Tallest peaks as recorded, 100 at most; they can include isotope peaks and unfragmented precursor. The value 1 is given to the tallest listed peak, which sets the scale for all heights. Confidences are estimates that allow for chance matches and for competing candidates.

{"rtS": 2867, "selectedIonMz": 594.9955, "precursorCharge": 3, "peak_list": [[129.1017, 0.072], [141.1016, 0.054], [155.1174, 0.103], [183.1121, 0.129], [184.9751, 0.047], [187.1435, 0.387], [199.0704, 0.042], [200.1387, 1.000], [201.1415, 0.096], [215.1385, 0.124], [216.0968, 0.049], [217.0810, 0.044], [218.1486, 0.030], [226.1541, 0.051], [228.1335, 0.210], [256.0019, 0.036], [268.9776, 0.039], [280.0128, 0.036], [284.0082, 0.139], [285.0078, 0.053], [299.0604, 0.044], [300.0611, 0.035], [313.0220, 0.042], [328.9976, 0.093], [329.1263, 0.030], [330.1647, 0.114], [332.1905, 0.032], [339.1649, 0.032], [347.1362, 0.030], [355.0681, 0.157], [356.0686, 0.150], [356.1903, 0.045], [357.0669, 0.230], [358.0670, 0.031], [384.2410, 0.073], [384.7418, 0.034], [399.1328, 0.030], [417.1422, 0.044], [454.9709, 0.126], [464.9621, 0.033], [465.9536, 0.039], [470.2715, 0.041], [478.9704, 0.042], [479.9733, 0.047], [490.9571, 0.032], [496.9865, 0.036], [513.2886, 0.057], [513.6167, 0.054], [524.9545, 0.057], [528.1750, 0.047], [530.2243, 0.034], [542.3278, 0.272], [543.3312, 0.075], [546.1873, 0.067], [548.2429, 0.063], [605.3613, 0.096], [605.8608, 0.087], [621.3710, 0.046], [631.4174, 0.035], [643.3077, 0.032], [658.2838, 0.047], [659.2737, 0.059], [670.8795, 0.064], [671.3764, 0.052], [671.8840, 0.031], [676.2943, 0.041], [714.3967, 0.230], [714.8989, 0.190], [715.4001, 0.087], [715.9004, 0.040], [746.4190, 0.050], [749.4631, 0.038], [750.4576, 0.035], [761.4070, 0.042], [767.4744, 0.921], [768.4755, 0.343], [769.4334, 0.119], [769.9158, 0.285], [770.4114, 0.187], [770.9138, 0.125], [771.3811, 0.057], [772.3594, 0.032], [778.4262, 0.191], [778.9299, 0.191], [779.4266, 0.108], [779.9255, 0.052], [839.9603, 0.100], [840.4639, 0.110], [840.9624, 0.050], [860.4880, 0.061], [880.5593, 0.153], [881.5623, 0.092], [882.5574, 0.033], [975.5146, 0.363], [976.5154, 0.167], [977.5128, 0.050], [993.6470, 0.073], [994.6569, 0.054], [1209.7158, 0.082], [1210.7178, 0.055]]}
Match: NIQSMSELIPKPLNAK
Confidence in the match: 99%
Elemental formula: C78H135N21O24S
Monoisotopic mass: 1781.9710 Da
Error: -3.5 ppm
Intensity explained: 59%
Protein's organism: Homo sapiens
Observed mass: 1781.965 Da
Annotation:
* 218.15 = y2+
* 332.19 = y3+
* 542.33 = y5+
* 767.47 = y7+
* 384.24 = y7++
* 880.56 = y8+
* 993.65 = y9+
* 1209.72 = y11+
* 605.36 = y11++
* 670.88 = y12++
* 714.40 = y13++
* 778.43 = y14++
* 228.13 = b2+
* 356.19 = b3+
* 129.10 = y1-H2O+
* 769.92 = y14-NH3++
* 339.16 = b3-NH3+
* 200.14 = a2+
* 199.07 = SE-H2O internal
* 216.10 = QS internal
* 217.08 = SE internal
* 226.15 = PK internal
* 329.13 = QSM-H2O internal
* 330.16 = SEL internal
* 347.14 = QSM internal
* 621.37 = PKPLNA internal
* 201.14 = a2+ 13C
* 384.74 = y7++ 13C
* 543.33 = y5+ 13C
* 605.86 = y11++ 13C
* 671.38 = y12++ 13C
* 671.88 = y12++ 13C2
* 714.90 = y13++ 13C
* 715.40 = y13++ 13C2
* 715.90 = y13++ 13C3
* 768.48 = y7+ 13C
* 770.41 = y14-NH3++ 13C
* 770.91 = y14-NH3++ 13C2
* 778.93 = y14++ 13C
* 779.43 = y14++ 13C2
* 779.93 = y14++ 13C3
* 881.56 = y8+ 13C
* 994.66 = y9+ 13C
* 1210.72 = y11+ 13C

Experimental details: The sample was prepared from Homo sapiens. Enzyme: trypsin. These are HCD spectra.